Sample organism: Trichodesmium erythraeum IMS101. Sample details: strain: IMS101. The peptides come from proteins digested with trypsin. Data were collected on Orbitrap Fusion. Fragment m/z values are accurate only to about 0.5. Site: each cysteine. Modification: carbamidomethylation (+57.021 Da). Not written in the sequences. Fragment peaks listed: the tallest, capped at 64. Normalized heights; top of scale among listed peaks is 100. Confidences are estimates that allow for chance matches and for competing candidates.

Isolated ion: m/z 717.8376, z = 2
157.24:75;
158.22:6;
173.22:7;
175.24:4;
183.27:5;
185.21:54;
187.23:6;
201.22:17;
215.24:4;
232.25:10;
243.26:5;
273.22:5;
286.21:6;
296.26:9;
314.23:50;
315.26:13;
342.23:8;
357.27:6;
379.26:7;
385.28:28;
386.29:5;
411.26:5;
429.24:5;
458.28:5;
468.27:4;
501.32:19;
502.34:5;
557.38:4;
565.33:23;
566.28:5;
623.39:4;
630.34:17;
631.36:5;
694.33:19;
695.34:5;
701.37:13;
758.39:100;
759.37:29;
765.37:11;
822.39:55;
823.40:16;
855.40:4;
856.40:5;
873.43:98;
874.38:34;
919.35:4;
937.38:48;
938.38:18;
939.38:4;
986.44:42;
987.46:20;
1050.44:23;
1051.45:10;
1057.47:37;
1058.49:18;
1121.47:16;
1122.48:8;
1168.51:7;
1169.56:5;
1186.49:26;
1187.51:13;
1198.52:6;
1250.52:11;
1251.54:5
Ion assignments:
175.24,y1
232.25,y2
379.26,y3
565.33,y4
694.33,y5
765.37,y6
822.39,y7
937.38,y8
1050.44,y9
1121.47,y10
1250.52,y11
185.21,b2
314.23,b3
385.28,b4
215.24,y2-NH3
919.35,y8-H2O
296.26,b3-H2O
157.24,a2
286.21,a3
357.27,a4
386.29,b4 iso1
566.28,y4 iso1
695.34,y5 iso1
823.40,y7 iso1
938.38,y8 iso1
1051.45,y9 iso1
1122.48,y10 iso1
1251.54,y11 iso1
Suggested sequence: AIEALDGAEWM[+15.9949]GR, secure, 99%
Elemental formula: C61H95N17O21S; Theoretical neutral mass: 1433.6609 Da; Explained intensity: 47%; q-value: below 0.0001; Source protein: RNA-binding region RNP-1 (Tery_4702, Q10VQ9); Organism: Trichodesmium erythraeum; Precursor neutral mass: 1433.661 Da